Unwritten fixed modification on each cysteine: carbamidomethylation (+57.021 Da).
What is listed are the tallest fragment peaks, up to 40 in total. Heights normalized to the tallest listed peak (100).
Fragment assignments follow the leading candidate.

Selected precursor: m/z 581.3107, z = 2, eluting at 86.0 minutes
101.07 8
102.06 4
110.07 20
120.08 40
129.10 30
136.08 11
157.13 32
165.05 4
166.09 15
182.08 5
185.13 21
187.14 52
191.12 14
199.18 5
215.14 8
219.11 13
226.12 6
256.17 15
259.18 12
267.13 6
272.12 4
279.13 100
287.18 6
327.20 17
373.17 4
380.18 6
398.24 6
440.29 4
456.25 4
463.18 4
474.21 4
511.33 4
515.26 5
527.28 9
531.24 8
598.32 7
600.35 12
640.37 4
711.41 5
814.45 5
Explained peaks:
* 102.06 = immonium E
* 136.08 = immonium Y
* 157.13 = a2
* 182.08 = y1
* 185.13 = b2
* 256.17 = b3
* 272.12 = internal AEA
* 279.13 = y2
* 327.20 = b4
* 373.17 = internal EAAT
* 380.18 = y3
* 440.29 = b5
* 511.33 = b6
* 640.37 = b7
* 711.41 = b8
Best hit: AIAALAEAATPY
Confidence: high, 99%
Modifications: none | Monoisotopic mass: 1160.6077 Da | Matched intensity: 44% | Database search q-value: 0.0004 | Protein: Splicing factor 3B subunit 1 (SF3B1, O75533) | Protein positions: 708-719 | Order taken from the database: A1-I2

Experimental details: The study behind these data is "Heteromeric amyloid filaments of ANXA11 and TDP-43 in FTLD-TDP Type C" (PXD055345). The origin of the sample is Homo sapiens. Sarkosyl-insoluble filaments were extracted from cortex of individuals with FTLD-TDP Type C and analysed by chymotryptic peptide mass spectrometry. The aim was to identify the proteins that make up the filaments, including ANXA11 together with TDP-43. Runs are STAGE-tip peptide fractions from two individuals. Conditions of this sample: material: prefrontal cortex, sarkosyl-insoluble filament extract; clinical group: FTLD-TDP type C; extract: sarkosyl-insoluble, chymotrypsin digest; fraction: 3. The peptides result from digestion with chymotrypsin. Fragmentation: HCD; instrument: Q Exactive Plus.